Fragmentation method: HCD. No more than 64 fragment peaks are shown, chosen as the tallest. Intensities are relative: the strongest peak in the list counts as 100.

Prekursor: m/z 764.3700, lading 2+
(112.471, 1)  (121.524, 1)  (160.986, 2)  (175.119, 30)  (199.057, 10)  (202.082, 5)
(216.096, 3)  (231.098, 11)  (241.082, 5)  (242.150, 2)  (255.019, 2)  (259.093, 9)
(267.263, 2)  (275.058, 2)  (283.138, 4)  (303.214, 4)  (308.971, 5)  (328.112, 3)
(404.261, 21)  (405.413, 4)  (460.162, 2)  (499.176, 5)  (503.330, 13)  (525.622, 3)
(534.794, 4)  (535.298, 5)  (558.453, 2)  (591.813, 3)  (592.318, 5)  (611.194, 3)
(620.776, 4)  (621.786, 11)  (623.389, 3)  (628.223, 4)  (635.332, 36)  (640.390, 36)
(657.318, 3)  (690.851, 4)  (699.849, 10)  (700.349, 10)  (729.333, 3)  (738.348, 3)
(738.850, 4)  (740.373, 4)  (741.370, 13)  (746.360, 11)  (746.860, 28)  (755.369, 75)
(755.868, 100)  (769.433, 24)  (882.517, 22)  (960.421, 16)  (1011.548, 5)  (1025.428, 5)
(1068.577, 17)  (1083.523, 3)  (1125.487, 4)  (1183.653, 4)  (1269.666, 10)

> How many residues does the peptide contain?
Number of residues: 13.

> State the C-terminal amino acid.
Arginine, R.

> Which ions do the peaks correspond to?
175.119: y1 +R
303.214: y2 +K
404.261: y3 +T
503.330: y4 +V
640.390: y5 +H
769.433: y6 +E
882.517: y7 +I
1011.548: y8 +E
1068.577: y9 +G
534.794: y9^2
591.813: y10^2 +N
1269.666: y11 +S
635.332: y11^2
699.849: y12^2 +E
259.093: b2 +Q[Deamidated]E
460.162: b4 +SN
1025.428: b9
690.851: y12-H2O^2
241.082: b2-H2O
328.112: b3-H2O
499.176: b5-H2O
628.223: b6-H2O
231.098: a2
755.369: precursor-H2O^2
755.868: precursor-NH3^2
202.082: internal-SN
535.298: y9^2 isotope
700.349: y12^2 isotope

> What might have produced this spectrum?
Q[Deamidated]ESNGEIEHVTKR (confident, 99%)

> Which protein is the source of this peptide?
Condensin-2 complex subunit D3 (NCAPD3, P42695), residues 1399 to 1411.

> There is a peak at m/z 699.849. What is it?
m/z 699.849: y12^2, the last 12 residues (ESNGEIEHVTKR), charge 2+.

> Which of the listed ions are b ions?
b2, b4 and b9.